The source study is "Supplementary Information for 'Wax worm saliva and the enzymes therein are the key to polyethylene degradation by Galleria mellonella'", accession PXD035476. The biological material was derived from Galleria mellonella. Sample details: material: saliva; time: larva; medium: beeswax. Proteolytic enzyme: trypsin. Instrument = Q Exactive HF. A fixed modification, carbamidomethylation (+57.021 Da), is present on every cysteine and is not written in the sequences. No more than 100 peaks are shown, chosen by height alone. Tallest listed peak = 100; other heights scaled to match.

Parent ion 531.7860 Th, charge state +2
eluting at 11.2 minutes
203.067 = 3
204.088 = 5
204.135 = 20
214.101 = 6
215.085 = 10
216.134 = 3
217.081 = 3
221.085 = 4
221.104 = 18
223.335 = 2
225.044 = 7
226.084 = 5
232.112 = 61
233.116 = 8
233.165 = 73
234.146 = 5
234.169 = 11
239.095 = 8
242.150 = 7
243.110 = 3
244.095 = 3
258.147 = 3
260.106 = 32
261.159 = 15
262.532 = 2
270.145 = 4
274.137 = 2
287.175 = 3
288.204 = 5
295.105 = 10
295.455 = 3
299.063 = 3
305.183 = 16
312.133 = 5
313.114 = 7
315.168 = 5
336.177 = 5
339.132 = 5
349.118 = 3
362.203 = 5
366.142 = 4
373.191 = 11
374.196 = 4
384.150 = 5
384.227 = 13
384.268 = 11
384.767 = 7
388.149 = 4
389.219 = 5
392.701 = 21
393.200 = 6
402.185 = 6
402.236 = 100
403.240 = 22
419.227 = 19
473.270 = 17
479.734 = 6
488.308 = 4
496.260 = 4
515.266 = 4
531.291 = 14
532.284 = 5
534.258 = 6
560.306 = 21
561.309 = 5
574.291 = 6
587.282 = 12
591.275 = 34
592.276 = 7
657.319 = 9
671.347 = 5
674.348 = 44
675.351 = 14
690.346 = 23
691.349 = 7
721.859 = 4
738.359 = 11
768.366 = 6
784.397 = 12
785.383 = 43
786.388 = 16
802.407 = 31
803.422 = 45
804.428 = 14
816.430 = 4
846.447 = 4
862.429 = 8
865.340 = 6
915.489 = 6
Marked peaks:
y4 402.236
a2 233.165
y7 674.348
y8-17 785.383
y8 802.407
y4 13C 403.240
y6 560.306
y8-18^2 392.701
y2 204.135
y5 473.270
y3 305.183
y8-17 13C 786.388
b2 261.159
y7 13C 675.351
y4-18 384.227
y8-18 784.397
a2 13C 234.169
y7-17 657.319
int(LQ) 242.150
y8-18^2 13C 393.200
y9 915.489
b3 389.219
y6 13C 561.309
int(APT) 270.145
int(QN) 243.110
y3-18 287.175
Call: FLQNSAPTGK (prob. 0.99)
Modified residues: none
Chemical formula: C47H75N13O15
Intensity explained: 49%
Backbone bonds with an ion: 8 of 9
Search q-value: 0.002
Neutral mass: 1061.557 Da
Cleavage: one end was not made by the enzyme